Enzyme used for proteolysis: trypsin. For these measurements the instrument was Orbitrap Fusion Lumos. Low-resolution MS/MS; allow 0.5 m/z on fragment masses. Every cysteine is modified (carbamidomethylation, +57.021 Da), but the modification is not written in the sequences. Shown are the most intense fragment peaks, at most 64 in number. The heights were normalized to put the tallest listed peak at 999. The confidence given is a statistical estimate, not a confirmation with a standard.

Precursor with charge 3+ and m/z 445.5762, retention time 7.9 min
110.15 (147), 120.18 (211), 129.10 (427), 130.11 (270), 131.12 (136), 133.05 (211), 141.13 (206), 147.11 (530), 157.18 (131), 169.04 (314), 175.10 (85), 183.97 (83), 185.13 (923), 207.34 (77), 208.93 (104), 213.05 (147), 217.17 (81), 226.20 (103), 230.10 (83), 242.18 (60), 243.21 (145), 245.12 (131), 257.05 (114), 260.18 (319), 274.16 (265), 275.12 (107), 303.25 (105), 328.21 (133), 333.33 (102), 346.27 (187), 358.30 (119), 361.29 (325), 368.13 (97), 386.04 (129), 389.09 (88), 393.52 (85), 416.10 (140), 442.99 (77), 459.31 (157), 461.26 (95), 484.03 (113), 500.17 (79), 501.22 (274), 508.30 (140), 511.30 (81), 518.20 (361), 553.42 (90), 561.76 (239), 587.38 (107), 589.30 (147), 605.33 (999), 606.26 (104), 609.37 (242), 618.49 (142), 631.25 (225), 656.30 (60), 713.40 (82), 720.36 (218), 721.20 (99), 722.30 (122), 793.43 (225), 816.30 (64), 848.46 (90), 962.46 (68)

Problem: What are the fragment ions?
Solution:
y5 605.33
a2 185.13
y1 147.11
y1-H2O 129.10
y3 361.29
y2 260.18
y9^2+ 561.76
y6 720.36
immonium F 120.18
b2 213.05
y10^2+ 618.49
y4 508.30
y5^2+ 303.25
y5 iso1 606.26
y6 iso1 721.20
y7 848.46
y8 962.46
y2-H2O 242.18

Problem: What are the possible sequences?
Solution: VLCNKDPFTLK 99%

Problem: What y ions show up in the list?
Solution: y1, y2, y3, y4, y5, y6, y7, y8, y9 and y10.

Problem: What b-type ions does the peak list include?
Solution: b2.

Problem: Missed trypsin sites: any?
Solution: 1: after K5.

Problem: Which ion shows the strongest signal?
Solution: The ion y5 gives the peak at m/z 605.33; it corresponds to the last 5 residues (PFTLK), charge 1+.